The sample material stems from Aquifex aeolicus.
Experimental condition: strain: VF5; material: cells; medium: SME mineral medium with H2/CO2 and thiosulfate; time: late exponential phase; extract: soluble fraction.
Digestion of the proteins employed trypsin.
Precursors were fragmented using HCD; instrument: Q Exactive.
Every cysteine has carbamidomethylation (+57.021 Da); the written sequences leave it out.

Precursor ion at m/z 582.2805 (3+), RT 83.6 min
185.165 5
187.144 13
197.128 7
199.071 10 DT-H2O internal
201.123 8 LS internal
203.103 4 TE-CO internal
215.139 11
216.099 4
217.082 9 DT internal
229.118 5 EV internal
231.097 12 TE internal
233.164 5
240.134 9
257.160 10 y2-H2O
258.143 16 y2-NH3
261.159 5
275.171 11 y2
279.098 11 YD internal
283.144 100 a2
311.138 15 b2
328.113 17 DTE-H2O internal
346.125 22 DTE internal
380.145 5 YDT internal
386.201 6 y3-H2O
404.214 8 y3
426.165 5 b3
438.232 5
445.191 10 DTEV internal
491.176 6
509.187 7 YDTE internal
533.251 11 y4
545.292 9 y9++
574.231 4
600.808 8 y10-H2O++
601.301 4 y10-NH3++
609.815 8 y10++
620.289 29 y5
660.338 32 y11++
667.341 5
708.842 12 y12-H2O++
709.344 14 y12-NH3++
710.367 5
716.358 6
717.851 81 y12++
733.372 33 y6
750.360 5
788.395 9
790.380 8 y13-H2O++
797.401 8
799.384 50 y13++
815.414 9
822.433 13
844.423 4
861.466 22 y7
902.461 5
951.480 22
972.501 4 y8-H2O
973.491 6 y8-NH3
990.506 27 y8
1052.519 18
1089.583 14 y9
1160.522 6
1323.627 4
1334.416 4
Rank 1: FYDTEVEKLSEEQK [99%]
Calculated monoisotopic mass: 1743.8203 Da
Share of listed intensity explained: 77%
Neutral mass: 1743.820 Da